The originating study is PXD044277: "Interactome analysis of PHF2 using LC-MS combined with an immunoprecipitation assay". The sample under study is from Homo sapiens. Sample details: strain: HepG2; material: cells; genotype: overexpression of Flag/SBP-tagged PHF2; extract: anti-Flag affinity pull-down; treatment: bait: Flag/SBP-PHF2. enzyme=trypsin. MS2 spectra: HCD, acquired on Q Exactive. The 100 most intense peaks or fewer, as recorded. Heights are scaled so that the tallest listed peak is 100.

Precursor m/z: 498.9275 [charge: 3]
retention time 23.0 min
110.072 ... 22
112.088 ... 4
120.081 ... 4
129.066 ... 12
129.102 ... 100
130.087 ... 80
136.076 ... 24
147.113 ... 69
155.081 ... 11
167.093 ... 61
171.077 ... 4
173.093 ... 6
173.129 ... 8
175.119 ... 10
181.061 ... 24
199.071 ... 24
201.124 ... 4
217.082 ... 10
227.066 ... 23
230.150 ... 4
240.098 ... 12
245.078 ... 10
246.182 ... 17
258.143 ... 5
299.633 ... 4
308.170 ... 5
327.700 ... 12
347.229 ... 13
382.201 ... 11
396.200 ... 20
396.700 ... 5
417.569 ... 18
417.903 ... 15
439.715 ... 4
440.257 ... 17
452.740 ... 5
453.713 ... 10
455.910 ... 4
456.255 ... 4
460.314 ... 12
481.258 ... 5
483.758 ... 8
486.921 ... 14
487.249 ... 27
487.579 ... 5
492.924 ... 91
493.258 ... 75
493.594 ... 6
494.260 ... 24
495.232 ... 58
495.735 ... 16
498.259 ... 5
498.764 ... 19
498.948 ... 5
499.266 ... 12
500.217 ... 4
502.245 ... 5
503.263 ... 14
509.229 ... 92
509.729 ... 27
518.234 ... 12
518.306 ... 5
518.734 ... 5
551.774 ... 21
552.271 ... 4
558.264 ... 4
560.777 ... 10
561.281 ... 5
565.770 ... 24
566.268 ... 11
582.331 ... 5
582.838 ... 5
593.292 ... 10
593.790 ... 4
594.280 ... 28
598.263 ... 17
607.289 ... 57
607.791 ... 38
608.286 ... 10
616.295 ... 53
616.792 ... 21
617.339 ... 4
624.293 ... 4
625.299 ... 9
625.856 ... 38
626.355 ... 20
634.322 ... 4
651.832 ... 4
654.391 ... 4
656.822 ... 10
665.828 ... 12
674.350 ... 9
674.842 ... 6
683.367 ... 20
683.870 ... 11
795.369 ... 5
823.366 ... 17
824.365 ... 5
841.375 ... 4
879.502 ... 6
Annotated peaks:
y1-H2O: 129.102
b9-H2O++: 509.229
precursor-H2O+++: 492.924
y1-NH3: 130.087
precursor-H2O+++ isotope: 493.258
y1: 147.113
b11-H2O++: 616.295
y11++: 625.856
b9-H2O++ isotope: 509.729
b10-H2O++: 565.770
b2-H2O: 227.066
imm. H: 110.072
b11-H2O++ isotope: 616.792
y11++ isotope: 626.355
y12++: 683.367
y11+++: 417.569
y8++: 440.257
b5-H2O: 598.263
b8-H2O: 823.366
y2: 246.182
y11+++ isotope: 417.903
y3: 347.229
GA internal: 129.066
y4: 460.314
b12-H2O++: 665.828
b9++: 518.234
y5++: 327.700
b10-H2O++ isotope: 566.268
y12++ isotope: 683.870
PG internal: 155.081
b2: 245.078
a2: 217.082
y12-H2O++: 674.350
b11++: 625.299
TV-CO internal: 173.129
y8: 879.502
b12++: 674.842
precursor-H2O+++ 2nd isotope: 493.594
b9++ isotope: 518.734
y10++: 582.331
H(+57.02)L internal: 308.170
y9++: 518.306
y10++ isotope: 582.838
b8-H2O isotope: 824.365
y11-NH3++: 617.339
b8: 841.375
b5-H2O++: 299.633
y12+++: 455.910
y5: 654.391
TV internal: 201.124
imm. R-NH3: 112.088
Peptide call: EDSQRPGAH(+57.02)LTVK (prob. 90%)
Molecular formula: C62H103N21O22
Calculated mass: 1493.7587 Da
Share of listed intensity explained: 62%
Observed mass: 1493.761 Da